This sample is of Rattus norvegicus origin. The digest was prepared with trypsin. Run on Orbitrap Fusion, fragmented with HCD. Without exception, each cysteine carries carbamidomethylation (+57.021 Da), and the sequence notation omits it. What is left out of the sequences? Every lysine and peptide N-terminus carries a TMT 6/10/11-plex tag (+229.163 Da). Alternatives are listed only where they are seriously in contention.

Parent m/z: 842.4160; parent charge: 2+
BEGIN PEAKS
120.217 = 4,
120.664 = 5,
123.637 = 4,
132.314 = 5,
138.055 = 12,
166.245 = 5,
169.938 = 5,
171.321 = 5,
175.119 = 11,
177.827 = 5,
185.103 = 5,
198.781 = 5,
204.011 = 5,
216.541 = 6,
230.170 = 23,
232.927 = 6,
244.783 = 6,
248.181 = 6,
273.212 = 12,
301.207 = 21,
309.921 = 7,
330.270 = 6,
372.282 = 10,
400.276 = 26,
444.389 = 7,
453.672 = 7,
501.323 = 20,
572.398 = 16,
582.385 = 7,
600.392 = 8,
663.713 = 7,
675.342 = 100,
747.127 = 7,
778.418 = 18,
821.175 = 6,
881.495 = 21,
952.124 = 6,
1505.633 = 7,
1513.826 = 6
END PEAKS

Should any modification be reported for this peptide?
Modified: yes (oxidation on M5 and oxidation on M6).

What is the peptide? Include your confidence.
AVTVM[+15.9949]M[+15.9949]DPSSTQR
How sure: 0.99
Other candidates: none found

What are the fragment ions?
y1 175.119, y6 675.342, b1 301.207, b2 400.276, b3 501.323, b4 600.392, b4-H2O 582.385, a1 273.212, a2 372.282, a4 572.398, whole tag 230.170

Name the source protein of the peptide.
Exportin-5 (Xpo5, A0A8I6AKL8), residues 16 to 28; it is shared, with other genes numbering 1.

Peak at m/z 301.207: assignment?
That's b1 at m/z 301.207, in other words the first residue (A), charge 1+.

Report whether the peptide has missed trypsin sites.
It has none.

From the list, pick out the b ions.
b1, b2, b3 and b4.